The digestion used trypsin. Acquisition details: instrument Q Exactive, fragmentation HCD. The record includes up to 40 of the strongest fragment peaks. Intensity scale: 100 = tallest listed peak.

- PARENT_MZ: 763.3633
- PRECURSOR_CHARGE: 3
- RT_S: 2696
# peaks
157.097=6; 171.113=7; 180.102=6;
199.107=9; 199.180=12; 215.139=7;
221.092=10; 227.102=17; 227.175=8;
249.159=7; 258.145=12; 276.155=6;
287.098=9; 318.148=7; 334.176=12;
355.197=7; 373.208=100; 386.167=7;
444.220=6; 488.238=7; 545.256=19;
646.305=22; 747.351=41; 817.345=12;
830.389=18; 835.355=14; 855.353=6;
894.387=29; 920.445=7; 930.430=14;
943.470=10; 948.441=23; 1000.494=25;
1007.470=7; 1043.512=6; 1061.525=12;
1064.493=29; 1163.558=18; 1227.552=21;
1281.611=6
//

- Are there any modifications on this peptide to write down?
  Yes. To be listed: oxidation on M16.

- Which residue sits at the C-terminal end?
  Lysine, written K.

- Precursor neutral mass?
  The expression (m/z − 1.00728) × 3 evaluates to 2287.068 Da.

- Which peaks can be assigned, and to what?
  373.208 = y3, 747.351 = y7, 1064.493 = y10, 894.387 = y8, 1000.494 = y10-64, 948.441 = b11, 646.305 = y6, 1227.552 = y11, 545.256 = y5, 1163.558 = y11-64, 830.389 = y8-64, 227.102 = internal-PE, 835.355 = b10, 930.430 = b11-18, 1061.525 = b12, 334.176 = internal-IYG, 199.180 = internal-LI-28, 817.345 = b10-18, 258.145 = y2-18, 943.470 = y9-64, 221.092 = internal-YG, 287.098 = internal-GGGD, 199.107 = internal-PE-28, 227.175 = internal-LI, 1007.470 = y9, 386.167 = b5, 920.445 = a11, 171.113 = internal-GL, 488.238 = y4, 355.197 = y3-18, 318.148 = internal-GLM[Oxidation], 1281.611 = b14, 1043.512 = b12-18, 276.155 = y2, 157.097 = b2

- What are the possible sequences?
  * VGGGDSFASGLIYGLM[Oxidation]TTGDPEK	firm

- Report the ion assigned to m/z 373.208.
  m/z 373.208 corresponds to y3, i.e. the last 3 residues (PEK), charge 1+.

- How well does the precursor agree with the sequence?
  Theory gives m/z 763.3632; the error is then +0.1 ppm.

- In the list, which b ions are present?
  b2, b5, b10, b11, b12 and b14.